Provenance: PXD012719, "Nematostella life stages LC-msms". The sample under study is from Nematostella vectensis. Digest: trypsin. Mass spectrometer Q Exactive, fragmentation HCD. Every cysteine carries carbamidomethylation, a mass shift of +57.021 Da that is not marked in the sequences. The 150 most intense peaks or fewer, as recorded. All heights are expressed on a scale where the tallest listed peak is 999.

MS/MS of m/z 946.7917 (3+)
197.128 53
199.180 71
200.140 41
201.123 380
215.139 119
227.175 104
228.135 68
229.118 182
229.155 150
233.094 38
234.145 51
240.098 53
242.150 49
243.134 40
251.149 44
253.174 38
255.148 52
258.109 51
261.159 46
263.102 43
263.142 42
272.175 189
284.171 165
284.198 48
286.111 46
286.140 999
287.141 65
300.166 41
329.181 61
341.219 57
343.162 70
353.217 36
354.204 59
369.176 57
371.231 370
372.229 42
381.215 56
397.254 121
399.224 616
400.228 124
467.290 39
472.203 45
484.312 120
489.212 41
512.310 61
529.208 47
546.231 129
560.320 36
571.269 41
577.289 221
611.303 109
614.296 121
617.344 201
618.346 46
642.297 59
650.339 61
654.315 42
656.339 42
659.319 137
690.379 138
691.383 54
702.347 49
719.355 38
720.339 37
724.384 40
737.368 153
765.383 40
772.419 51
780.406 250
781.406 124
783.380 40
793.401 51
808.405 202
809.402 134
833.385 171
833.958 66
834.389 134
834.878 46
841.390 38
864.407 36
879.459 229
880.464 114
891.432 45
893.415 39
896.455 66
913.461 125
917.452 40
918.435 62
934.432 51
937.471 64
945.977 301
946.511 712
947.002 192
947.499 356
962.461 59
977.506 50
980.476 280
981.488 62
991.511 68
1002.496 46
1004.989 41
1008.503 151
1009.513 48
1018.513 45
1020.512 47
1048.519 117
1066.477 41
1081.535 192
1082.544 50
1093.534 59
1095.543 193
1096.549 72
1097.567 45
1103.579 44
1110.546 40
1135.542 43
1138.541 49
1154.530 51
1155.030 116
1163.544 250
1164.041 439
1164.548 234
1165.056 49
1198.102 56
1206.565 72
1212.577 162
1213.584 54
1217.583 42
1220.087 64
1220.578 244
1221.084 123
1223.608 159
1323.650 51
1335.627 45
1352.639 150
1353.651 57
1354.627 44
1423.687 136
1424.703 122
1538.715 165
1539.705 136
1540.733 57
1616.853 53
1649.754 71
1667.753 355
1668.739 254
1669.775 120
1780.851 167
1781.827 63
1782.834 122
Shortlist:
1. GIDILGCTNLIEDAEQSEVYGYLHK at M+1	0.55
2. GIDILGCTN[Deamidated]LIEDAEQSEVYGYLHK	0.30
The extra dalton could be deamidation or an isotope peak.
Protein: TOG domain-containing protein (NEMVEDRAFT_v1g183698, A7RZB8)
Residues: 1744-1768
Species: Nematostella vectensis
Measured neutral mass: 2837.353 Da (M+1 peak)
Assigned peaks, taking the likeliest candidate: 284.17 is y2, 284.20 is int(ILG), 286.14 is b3, 287.14 is b3 iso1, 329.18 is int(TNL), 341.22 is int(NLI), 371.23 is a4, 381.22 is b4-H2O, 397.25 is y3, 399.22 is b4, 400.23 is b4 iso1, 484.31 is a5, 489.21 is int(CTNL), 512.31 is b5, 560.32 is y4, 617.34 is y5, 618.35 is y5 iso1, 780.41 is y6, 781.41 is y6 iso1, 879.46 is y7, 880.46 is y7 iso1, 1008.50 is y8, 1009.51 is y8 iso1, 1095.54 is y9, 1096.55 is y9 iso1, 1154.53 is y20-H2O^2, 1155.03 is y20-NH3^2, 1163.54 is y20^2, 1164.04 is y20^2 iso1, 1164.55 is y20^2 iso2, 1165.06 is y20^2 iso3, 1206.57 is y10-NH3, 1220.09 is y21^2, 1220.58 is y21^2 iso1, 1221.08 is y21^2 iso2, 1223.61 is y10, 1335.63 is y11-NH3, 1352.64 is y11, 1353.65 is y11 iso1, 1423.69 is y12, 1538.72 is y13, 1649.75 is y14-H2O, 1667.75 is y14, 1780.85 is y15